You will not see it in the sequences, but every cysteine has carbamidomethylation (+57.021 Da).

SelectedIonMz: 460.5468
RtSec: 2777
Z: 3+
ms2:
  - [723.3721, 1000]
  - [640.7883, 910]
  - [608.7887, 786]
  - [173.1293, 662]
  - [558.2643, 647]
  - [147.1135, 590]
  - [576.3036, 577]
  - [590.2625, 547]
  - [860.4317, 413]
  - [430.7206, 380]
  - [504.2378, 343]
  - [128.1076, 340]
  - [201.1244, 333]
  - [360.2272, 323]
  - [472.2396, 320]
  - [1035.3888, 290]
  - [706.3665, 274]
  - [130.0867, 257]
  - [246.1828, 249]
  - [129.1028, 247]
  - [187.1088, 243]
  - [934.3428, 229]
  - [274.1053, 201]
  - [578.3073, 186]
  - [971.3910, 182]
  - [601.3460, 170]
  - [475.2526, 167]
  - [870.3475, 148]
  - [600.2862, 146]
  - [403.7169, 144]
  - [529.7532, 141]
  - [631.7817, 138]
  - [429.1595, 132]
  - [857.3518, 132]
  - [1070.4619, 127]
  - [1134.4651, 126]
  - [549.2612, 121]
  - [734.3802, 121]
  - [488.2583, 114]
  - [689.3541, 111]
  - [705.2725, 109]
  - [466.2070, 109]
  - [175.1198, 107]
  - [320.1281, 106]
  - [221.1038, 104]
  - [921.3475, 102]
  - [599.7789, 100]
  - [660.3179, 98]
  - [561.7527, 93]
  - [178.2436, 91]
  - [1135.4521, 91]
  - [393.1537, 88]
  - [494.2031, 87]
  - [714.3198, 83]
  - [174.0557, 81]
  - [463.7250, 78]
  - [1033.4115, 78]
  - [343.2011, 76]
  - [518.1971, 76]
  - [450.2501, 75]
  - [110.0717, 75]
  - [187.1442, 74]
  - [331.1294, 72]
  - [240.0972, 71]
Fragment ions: y6 (723.3721), y11++ (640.7883), y11-CH4SO++ (608.7887), a2 (173.1293), y10-CH4SO++ (558.2643), y1 (147.1135), y5 (576.3036), y10++ (590.2625), y7 (860.4317), y7++ (430.7206), y8++ (504.2378), b2 (201.1244), y3 (360.2272), y8-CH4SO++ (472.2396), y1-NH3 (130.0867), y2 (246.1828), y1-H2O (129.1028), internal-TGD (274.1053), y4 (475.2526), y9-CH4SO++ (529.7532), y11-H2O++ (631.7817), b10-CH4SO (1070.4619), b10 (1134.4651), y9++ (561.7527), y3-NH3 (343.2011), imm. H (110.0717), internal-TDN (331.1294)
Candidate: VTGDM(+15.99)HFTDNVK (very high)
Elemental formula: C58H90N16O21S; Explained intensity: 67%; Bond coverage: 11 of 11; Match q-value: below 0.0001; From protein: Chitin-binding type-2 domain-containing protein (C39D10.7, Q18529); Location: 191-202; Precursor neutral mass: 1378.619 Da

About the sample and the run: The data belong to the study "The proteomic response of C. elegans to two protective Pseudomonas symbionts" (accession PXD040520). Taxon: Caenorhabditis elegans. The proteins were cleaved with trypsin. Spectra were acquired by HCD fragmentation; the instrument was Orbitrap Fusion Lumos.